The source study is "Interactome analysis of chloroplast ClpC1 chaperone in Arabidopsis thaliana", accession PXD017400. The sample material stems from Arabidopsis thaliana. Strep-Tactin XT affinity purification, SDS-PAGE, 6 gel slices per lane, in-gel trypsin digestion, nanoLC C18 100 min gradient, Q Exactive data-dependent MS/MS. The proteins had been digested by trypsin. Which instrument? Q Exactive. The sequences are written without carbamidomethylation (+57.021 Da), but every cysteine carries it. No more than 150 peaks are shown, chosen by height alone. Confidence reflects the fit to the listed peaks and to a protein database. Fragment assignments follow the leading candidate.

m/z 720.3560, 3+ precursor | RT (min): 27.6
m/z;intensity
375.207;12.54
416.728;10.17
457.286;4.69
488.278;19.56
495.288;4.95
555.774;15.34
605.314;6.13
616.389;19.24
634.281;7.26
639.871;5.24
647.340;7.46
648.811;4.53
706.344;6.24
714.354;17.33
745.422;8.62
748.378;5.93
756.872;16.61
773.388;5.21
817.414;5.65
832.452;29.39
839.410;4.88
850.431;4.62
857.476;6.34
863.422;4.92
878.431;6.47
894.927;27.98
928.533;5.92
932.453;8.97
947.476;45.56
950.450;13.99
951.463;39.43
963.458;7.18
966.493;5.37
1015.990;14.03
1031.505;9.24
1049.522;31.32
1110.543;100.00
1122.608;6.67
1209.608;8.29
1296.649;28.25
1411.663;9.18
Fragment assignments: 375.21: y3 +AER, 488.28: y4 +L, 616.39: y5 +K, 745.42: y6 +E, 832.45: y7 +S, 416.73: y7^2+, 947.48: y8 +D, 1110.54: y9 +Y, 555.77: y9^2+, 1209.61: y10 +V, 605.31: y10^2+, 1296.65: y11 +S, 1411.66: y12 +D, 706.34: y12^2+, 756.87: y13^2+ +T, 894.93: y15^2+ +FE, 951.46: y16^2+ +L, 1015.99: y17^2+ +E, 647.34: b5, 748.38: b6 +T, 863.42: b7 +D, 950.45: b8 +S, 1049.52: b9 +V, 932.45: b8-H2O, 1031.51: b9-H2O, 714.35: parent-H2O^3+
Possible peptides:
#1 KELFETDSVYDSEKLAER, almost certain
Bonds covered: 14 of 17 | Residues whose order the peaks leave open: F4-E5, A16-R18